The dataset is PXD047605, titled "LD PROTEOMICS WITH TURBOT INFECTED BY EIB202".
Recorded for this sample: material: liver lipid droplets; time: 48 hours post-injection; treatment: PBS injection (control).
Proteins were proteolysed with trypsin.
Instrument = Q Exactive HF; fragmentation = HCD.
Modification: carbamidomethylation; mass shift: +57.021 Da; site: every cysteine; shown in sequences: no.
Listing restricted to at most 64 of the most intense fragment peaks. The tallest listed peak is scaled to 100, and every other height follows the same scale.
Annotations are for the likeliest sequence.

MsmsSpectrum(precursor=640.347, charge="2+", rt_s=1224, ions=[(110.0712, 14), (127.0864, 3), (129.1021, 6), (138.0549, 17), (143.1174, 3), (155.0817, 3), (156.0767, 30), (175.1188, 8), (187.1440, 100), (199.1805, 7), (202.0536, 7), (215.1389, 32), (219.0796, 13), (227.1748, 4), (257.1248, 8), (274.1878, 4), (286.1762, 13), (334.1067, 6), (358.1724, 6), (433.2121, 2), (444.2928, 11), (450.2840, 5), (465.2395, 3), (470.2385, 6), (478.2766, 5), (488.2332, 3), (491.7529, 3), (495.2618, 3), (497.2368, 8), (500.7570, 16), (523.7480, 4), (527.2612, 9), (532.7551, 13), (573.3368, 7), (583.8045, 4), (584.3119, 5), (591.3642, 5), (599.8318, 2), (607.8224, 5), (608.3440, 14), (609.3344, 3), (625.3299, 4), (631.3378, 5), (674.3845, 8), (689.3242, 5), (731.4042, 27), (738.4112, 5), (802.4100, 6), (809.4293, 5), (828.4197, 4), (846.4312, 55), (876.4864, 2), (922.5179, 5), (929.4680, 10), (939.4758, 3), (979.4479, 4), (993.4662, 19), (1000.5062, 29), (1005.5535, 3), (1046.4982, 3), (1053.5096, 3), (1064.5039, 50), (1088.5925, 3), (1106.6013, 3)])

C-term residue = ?
That is histidine (H).

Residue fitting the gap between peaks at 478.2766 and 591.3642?
The step is 113.0876; leucine or isoleucine (L/I) has residue mass 113.0841 and matches it.

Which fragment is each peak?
[(156.0767, "y(1) +H"), (257.1248, "y(2) +T"), (358.1724, "y(3) +T"), (689.3242, "y(6) +M(ox)AI"), (802.4100, "y(7) +I"), (939.4758, "y(8) +H"), (470.2385, "y(8) 2+"), (1053.5096, "y(9) +N"), (527.2612, "y(9) 2+"), (583.8045, "y(10) 2+ +L"), (227.1748, "b(2) +IL"), (478.2766, "b(4) +NH"), (591.3642, "b(5) +I"), (809.4293, "b(7) +M(ox)A"), (922.5179, "b(8) +I"), (625.3299, "y(6)-CH4SO"), (738.4112, "y(7)-CH4SO"), (495.2618, "y(9)-CH4SO 2+"), (1005.5535, "b(9)-H2O"), (1106.6013, "b(10)-H2O"), (199.1805, "a(2)"), (450.2840, "a(4)"), (608.3440, "prec-CH4SO 2+"), (631.3378, "prec-H2O 2+"), (286.1762, "internal AIT"), (433.2121, "internal M(ox)AIT"), (110.0712, "immonium H")]

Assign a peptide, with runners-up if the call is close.
ILNHIM(ox)AITTH (confidence 0.99)

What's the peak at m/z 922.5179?
The signal at m/z 922.5179 corresponds to b(8), namely the first 8 residues (ILNHIMAI), charge 1+.